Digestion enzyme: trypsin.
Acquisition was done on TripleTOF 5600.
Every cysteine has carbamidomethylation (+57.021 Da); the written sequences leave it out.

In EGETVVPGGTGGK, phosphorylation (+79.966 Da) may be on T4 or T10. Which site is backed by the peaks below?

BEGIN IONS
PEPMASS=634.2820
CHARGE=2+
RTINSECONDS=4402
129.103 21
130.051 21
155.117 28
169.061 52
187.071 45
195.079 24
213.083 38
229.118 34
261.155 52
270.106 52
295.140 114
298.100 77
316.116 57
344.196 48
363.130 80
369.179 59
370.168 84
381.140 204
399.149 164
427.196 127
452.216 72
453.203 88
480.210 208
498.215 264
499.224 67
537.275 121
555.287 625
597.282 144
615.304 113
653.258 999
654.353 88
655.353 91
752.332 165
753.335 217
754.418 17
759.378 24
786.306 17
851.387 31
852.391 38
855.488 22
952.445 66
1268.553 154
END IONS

The assignment to T10 agrees with b6 at 615.304, y7 at 653.258 and y8 at 752.332, while the assignment to T4 does not. T10 is the modified position, so the peptide reads EGETVVPGGT[Phospho]GGK.

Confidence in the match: high
Labelled peaks: y3 +GGK 261.155, y7 653.258, y8 +V 752.332, y9 +V 851.387, y10 +T 952.445, b2 +EG 187.071, b3 +E 316.116, b6 +TVV 615.304, y1-H2O 129.103, y4-H3PO4 344.196, y7-H3PO4 555.287, y8-H3PO4 654.353, b2-H2O 169.061, b3-H2O 298.100, b4-H2O 399.149, b5-H2O 498.215, b6-H2O 597.282